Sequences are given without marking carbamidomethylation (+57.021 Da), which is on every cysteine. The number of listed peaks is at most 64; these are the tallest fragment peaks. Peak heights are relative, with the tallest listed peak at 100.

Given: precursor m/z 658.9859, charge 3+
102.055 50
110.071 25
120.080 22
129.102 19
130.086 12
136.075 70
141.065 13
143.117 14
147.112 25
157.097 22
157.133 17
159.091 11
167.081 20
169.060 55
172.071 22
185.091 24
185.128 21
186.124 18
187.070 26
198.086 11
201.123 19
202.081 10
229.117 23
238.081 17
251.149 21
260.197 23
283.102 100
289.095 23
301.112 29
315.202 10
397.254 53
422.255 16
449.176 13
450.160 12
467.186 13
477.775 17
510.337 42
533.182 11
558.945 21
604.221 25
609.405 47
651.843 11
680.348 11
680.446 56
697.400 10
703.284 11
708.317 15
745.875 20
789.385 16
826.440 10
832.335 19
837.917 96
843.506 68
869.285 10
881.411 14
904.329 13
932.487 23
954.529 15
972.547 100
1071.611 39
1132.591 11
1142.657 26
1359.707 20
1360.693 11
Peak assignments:
y1 +K	147.112
y2 +L	260.197
y3 +H	397.254
y4 +L	510.337
y5 +V	609.405
y6 +A	680.446
y7 +Y	843.506
y7²⁺	422.255
y8 +E	972.547
y9 +V	1071.611
y10 +A	1142.657
y11²⁺ +C	651.843
y12 +G	1359.707
y12²⁺	680.348
y13²⁺ +M	745.875
y14²⁺ +S	789.385
y15²⁺ +P	837.917
y15³⁺	558.945
b2 +EG	187.070
b3 +N	301.112
b9	904.329
y1-H2O	129.102
y1-NH3	130.086
y8-H2O	954.529
y8-H2O²⁺	477.775
b2-H2O	169.060
b3-H2O	283.102
b5-H2O	467.186
a1	102.055
PS-CO internal	157.097
PS-H2O internal	167.081
GN internal	172.071
PS internal	185.091
VE-CO internal	201.123
VE internal	229.117
LH internal	251.149
GCA internal	289.095
PSMGC internal	533.182
PSMGCA internal	604.221
immonium H	110.071
immonium Y	136.075
Suggested sequence: EGNPSMGCAVEYAVLHLK
Confidence: 0.99
Modifications: only the fixed ones
Formula: C85H135N23O27S2
Theoretical neutral mass: 1973.9339 Da
Error: +1.0 ppm
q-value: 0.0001
Observed mass: 1973.936 Da
Residues the ladder does not order: E1-G2

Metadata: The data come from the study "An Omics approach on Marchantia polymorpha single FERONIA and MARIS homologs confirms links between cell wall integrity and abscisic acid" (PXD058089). The biological material was derived from Marchantia polymorpha. Protease used: trypsin. Data were collected with HCD fragmentation on Q Exactive Plus.